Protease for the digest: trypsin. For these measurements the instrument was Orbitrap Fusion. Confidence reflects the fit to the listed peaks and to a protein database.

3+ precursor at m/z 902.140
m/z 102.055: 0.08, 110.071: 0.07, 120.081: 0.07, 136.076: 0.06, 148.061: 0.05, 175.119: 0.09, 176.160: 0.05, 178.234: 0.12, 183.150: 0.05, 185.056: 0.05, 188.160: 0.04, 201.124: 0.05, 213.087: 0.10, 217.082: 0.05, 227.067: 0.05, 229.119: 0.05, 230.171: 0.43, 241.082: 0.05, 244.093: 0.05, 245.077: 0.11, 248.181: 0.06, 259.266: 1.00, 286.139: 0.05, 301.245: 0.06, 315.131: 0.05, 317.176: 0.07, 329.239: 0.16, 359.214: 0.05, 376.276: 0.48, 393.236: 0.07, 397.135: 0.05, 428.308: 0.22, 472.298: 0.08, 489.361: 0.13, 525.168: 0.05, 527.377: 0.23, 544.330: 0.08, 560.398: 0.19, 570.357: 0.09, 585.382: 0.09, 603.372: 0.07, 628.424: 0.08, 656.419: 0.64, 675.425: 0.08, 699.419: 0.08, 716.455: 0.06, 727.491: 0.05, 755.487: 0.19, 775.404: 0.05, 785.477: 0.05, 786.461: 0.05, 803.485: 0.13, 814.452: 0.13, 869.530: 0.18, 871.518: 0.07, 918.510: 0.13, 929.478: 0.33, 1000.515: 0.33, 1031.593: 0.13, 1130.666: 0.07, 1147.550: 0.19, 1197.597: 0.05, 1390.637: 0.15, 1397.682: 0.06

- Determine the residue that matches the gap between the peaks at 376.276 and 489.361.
  The spacing comes out at 113.085. That corresponds to leucine or isoleucine (L/I), residue mass 113.084.

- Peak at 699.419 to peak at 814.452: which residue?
  A residue mass of 115.027, that of aspartate (D), matches the observed gap of 115.033.

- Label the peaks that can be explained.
  102.055 (imm(E)), 230.171 (tag ion), 315.131 (internal-NEA), 359.214 (b1+), 376.276 (y1+), 393.236 (y5-H2O++), 472.298 (b2+), 489.361 (y2+), 560.398 (y3+), 585.382 (b3+), 675.425 (y4+), 699.419 (b4+), 785.477 (y5-H2O+), 786.461 (y5-NH3+), 803.485 (y5+), 814.452 (b5+), 918.510 (y6+), 929.478 (b6+), 1000.515 (b7+), 1031.593 (y7+), 1130.666 (y8+), 1147.550 (b8+), 1197.597 (b9-CH4SO+), 1390.637 (b10+), 1397.682 (b11-CH4SO+)

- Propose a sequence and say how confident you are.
  (tmt)-ELLNDDAM(ox)NEALVIDQDAIK(tmt)
Estimated confidence: firm, 99%

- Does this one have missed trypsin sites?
  Zero.

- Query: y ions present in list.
  y1, y2, y3, y4, y5, y6, y7 and y8.

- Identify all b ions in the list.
  b1, b2, b3, b4, b5, b6, b7, b8 and b10.